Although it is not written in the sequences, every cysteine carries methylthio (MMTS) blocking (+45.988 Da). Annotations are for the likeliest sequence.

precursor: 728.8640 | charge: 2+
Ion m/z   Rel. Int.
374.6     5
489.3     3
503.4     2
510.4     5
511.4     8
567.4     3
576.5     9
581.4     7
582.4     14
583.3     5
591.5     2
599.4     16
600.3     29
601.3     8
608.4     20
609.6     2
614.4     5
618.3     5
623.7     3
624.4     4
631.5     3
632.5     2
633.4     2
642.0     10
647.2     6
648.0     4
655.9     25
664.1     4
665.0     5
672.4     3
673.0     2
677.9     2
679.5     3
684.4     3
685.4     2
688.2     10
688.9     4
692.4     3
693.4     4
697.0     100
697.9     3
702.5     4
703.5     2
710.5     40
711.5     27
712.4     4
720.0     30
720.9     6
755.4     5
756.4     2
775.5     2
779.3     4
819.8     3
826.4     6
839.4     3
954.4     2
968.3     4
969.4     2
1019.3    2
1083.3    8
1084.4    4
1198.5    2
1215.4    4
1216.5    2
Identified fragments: y4 = 489.3, b4 = 503.4, b10++ or y10-H2O++ = 599.4, y5-H2O = 600.3, y10++ = 608.4, b5-NH3 = 614.4, y5 = 618.3, b5 = 631.5, b11++ = 655.9, b6-H2O = 684.4, b6 = 702.5, b6 isotope = 703.5, parent-H2O++ = 720.0, y6 = 755.4, y6 isotope = 756.4, y7 = 826.4, b7 = 839.4, y8 = 954.4, b8 = 968.3, b8 isotope = 969.4, y10-NH3 = 1198.5, y10 = 1215.4, y10 isotope = 1216.5
Best candidate: LKNM[Oxidation]QAHEDNIK
Match confidence: very high, 99%
Mods: oxidation on M4
Formula: C60H101N19O21S
Monoisotopic mass: 1455.7140 Da
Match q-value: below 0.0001
Source protein: ATP synthase subunit b (BEMITA_LOCUS9379, A0A9P0F666)
Protein positions: 166-177
Species: Bemisia tabaci
Observed mass: 1455.713 Da

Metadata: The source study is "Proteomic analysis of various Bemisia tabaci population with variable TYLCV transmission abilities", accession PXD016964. Sample: Bemisia tabaci. Digestion was done with trypsin. Which instrument? LTQ Orbitrap Velos. Low-resolution MS/MS; allow 0.5 m/z on fragment masses.